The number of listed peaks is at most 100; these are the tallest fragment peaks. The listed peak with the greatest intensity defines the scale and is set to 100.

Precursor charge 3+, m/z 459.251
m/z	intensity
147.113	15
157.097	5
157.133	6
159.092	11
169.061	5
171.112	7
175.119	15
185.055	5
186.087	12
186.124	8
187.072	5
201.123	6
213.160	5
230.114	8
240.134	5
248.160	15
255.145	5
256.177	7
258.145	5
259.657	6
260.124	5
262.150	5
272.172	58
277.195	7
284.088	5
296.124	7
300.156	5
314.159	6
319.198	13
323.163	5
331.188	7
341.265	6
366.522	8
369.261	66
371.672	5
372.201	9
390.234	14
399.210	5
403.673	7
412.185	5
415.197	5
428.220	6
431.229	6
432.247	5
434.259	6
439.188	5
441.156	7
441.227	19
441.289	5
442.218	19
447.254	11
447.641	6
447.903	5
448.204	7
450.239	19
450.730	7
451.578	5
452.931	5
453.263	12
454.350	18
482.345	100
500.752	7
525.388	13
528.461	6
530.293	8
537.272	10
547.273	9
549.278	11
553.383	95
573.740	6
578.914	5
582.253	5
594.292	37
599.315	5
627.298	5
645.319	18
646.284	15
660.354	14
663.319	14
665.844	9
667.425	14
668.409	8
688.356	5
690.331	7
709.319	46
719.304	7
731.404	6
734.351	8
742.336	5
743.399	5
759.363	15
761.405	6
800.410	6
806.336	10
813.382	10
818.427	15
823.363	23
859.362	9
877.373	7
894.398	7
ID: RVLIANN(+0.98)GM(+15.99)AATK
P(correct): 0.99
Monoisotopic mass: 1374.7289 Da | Share of listed intensity explained: 50% | Bond coverage: 11 of 12 | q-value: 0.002 | Protein: Acetyl-CoA carboxylase ACC1 (ACC1, S8FE00) | Residues: 342-354 | Species: Toxoplasma gondii | Residues whose order the peaks leave open: R1-V2
Ions assigned: 482.345 [b4] | 553.383 [b5] | 369.261 [b3] | 709.319 [y7] | 594.292 [y6] | 823.363 [y8] | 454.350 [a4] | 645.319 [y7-CH4SO] | 759.363 [y8-CH4SO] | 147.113 [y1] | 248.160 [y2] | 667.425 [b6] | 390.234 [y4] | 525.388 [a5] | 319.198 [y3] | 186.087 [internal AN] | 537.272 [y5] | 806.336 [y8-NH3] | 530.293 [y6-CH4SO] | 877.373 [y9-NH3] | 256.177 [b2] | 277.195 [b5^2] | 403.673 [y8-NH3^2] | 894.398 [y9] | 341.265 [a3] | 412.185 [y8^2] | 213.160 [internal VL] | 439.188 [y9-NH3^2]

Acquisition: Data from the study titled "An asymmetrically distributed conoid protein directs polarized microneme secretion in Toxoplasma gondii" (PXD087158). The sample derives from Toxoplasma gondii ME49. Recorded for this sample: extract: streptavidin enrichment of biotinylated proteins, in-gel tryptic digest. Protease: trypsin.